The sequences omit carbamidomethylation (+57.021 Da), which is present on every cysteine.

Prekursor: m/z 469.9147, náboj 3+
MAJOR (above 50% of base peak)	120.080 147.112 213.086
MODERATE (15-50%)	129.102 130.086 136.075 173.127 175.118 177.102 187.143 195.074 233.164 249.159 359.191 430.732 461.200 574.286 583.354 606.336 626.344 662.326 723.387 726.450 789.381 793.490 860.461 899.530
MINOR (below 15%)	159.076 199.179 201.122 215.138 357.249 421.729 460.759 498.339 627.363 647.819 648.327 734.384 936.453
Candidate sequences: {"IFTGEPHGPIPDK": "99%"}
Modifications: none | Formula: C65H98N16O19 | Calculated monoisotopic mass: 1406.7194 Da | Mass error: +2.0 ppm | Explained intensity: 44% | Bonds covered: 7 of 12 | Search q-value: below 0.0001 | Residues whose order the peaks leave open: T3-E5, P6-H7, G8-P9, P11-D12
Annotated peaks: imm F (120.080); y1-H2O (129.102); y1-NH3 (130.086); y1 (147.112); a2 (233.164); y3 (359.191); y8-H2O²⁺ (421.729); y8²⁺ (430.732); y11²⁺ (574.286); y6 (626.344); y12²⁺ (647.819); y8 (860.461); b9 (936.453)

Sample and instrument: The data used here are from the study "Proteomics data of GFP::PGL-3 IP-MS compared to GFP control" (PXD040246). The origin of the sample is Caenorhabditis elegans. Digestion: trypsin. Instrument used: Orbitrap Exploris 480. Fragmentation used: HCD.